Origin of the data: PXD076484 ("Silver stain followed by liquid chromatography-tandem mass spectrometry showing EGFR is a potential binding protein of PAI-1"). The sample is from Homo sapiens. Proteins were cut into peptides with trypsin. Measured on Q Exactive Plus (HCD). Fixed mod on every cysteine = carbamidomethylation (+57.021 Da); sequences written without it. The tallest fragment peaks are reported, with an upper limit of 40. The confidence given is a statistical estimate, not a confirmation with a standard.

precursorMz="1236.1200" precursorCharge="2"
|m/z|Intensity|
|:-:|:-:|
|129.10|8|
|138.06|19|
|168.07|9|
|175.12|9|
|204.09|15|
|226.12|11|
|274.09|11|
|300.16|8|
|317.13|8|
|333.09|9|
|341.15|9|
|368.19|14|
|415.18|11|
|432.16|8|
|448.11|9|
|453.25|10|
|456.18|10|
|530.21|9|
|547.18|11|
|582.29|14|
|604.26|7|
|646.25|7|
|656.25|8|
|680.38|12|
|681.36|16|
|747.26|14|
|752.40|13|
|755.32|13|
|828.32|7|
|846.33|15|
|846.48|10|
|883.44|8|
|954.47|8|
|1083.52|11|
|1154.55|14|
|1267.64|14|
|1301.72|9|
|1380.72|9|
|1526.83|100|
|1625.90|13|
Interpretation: N(+0.98)AIDDGCVVPGAGAVEVAMAEALIK, high
PTMs: deamidation on N1
Molecular formula: C105H175N27O37S2
Cleavages seen: 8 of 24
Protein match: T-complex protein 1 subunit zeta (CCT6A, P40227)
Residues: 400-424
Protein's organism: Homo sapiens
Observed mass: 2470.225 Da
Order taken from the database: N1-I3, G6-C7, P10-A12, G13-V17, A18-K25
Fragment ions:
| m/z | ion |
|---|---|
| 846.48 | y8+ |
| 1301.72 | y13+ |
| 1526.83 | y16+ |
| 1625.90 | y17+ |
| 300.16 | b3+ |
| 415.18 | b4+ |
| 530.21 | b5+ |
| 747.26 | b7+ |
| 846.33 | b8+ |
| 129.10 | y1-H2O+ |
| 828.32 | b8-H2O+ |
| 226.12 | int. PGA |
| 317.13 | int. GCV |
| 333.09 | int. DGC |
| 432.16 | int. DGCV |
| 448.11 | int. DDGC |
| 453.25 | int. PGAGAV |